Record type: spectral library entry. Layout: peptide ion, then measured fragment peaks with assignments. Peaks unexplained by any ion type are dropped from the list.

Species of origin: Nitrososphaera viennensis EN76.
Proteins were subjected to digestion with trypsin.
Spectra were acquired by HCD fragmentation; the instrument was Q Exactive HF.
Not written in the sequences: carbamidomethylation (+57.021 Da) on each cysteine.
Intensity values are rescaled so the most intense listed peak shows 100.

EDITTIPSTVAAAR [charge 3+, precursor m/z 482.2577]
(158.092, 10) [y1-NH3]
(175.118, 58) [y1]
(217.081, 9) [a2]
(227.065, 14) [b2-H2O]
(229.129, 6) [y2-NH3]
(242.149, 6) [internal-VAA]
(244.152, 5) [y5++]
(245.076, 32) [b2]
(246.155, 9) [y2]
(268.128, 17) [internal-PST-H2O]
(280.165, 6) [internal-IPS-H2O]
(285.671, 8) [y6-H2O++]
(286.139, 7) [internal-PST]
(298.175, 24) [internal-IPS]
(317.192, 23) [y3]
(340.149, 9) [b3-H2O]
(358.158, 15) [b3]
(371.202, 6) [y4-NH3]
(377.713, 9) [y8-H2O++]
(386.718, 59) [y8++]
(388.229, 100) [y4]
(441.196, 24) [b4-H2O]
(459.206, 7) [b4]
(487.297, 42) [y5]
(542.243, 26) [b5-H2O]
(560.255, 13) [b5]
(588.344, 43) [y6]
(655.328, 15) [b6-H2O]
(673.338, 7) [b6]
(675.377, 63) [y7]
(754.418, 33) [y8-H2O]
(772.429, 86) [y8]
Confidence: 99%

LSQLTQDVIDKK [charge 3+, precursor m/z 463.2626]
(129.102, 74) [y1-H2O]
(130.086, 31) [y1-NH3]
(147.112, 43) [y1]
(173.128, 52) [a2]
(183.112, 10) [b2-H2O]
(187.107, 22) [y3-NH3++]
(201.122, 43) [b2]
(257.196, 12) [y2-H2O]
(275.207, 99) [y2]
(311.171, 26) [b3-H2O]
(329.181, 35) [b3]
(345.139, 15) [internal-TQD]
(372.222, 10) [y3-H2O]
(390.233, 45) [y3]
(414.725, 14) [y7-NH3++]
(442.266, 14) [b4]
(444.208, 10) [internal-TQDV]
(473.762, 30) [y8++]
(503.319, 70) [y4]
(530.304, 45) [y9++]
(585.328, 23) [y10-H2O++]
(585.820, 50) [y10-NH3++]
(594.335, 10) [y10++]
(602.385, 31) [y5]
(628.845, 10) [y11-H2O++]
(629.340, 11) [y11-NH3++]
(637.849, 100) [y11++]
(717.410, 50) [y6]
(786.399, 14) [b7]
(827.456, 11) [y7-H2O]
(828.445, 19) [y7-NH3]
(845.471, 22) [y7]
(946.518, 64) [y8]
(1059.601, 47) [y9]
Confidence: 99%